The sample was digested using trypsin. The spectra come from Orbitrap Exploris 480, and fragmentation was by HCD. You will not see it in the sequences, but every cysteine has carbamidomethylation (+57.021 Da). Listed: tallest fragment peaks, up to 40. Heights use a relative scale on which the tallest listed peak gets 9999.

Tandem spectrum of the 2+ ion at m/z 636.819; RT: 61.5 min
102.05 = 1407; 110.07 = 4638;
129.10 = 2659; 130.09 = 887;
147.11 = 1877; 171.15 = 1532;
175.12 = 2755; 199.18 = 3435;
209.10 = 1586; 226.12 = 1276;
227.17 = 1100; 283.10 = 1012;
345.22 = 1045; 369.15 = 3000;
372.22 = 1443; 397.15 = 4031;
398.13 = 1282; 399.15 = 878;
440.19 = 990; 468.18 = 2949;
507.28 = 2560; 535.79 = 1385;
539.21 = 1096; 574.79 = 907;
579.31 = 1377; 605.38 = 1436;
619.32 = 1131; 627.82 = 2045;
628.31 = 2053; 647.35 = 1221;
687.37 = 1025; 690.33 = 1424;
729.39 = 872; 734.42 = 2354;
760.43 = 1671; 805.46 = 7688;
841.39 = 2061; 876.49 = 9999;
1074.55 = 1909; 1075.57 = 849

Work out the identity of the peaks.
175.12 -> y1; 345.22 -> y3; 605.38 -> y5; 734.42 -> y6; 805.46 -> y7; 876.49 -> y8; 507.28 -> y9++; 535.79 -> y10++; 579.31 -> y11++; 397.15 -> b4; 468.18 -> b5; 369.15 -> a4; 440.19 -> a5; 627.82 -> precursor-H2O++; 209.10 -> HA internal; 102.05 -> imm(E); 110.07 -> imm(H); 628.31 -> precursor-H2O++ isotope

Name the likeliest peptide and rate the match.
DSGHAAEFIAVR (confident)

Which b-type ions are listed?
b4 and b5.

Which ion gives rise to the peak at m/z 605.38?
m/z 605.38 is due to y5, that is, the last 5 residues (FIAVR), charge 1+.

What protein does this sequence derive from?
NH(3)-dependent NAD(+) synthetase (nadE2, Q1MJN1, Rhizobium johnstonii), residues 72 to 83 (not unique: other genes encoding it, 1).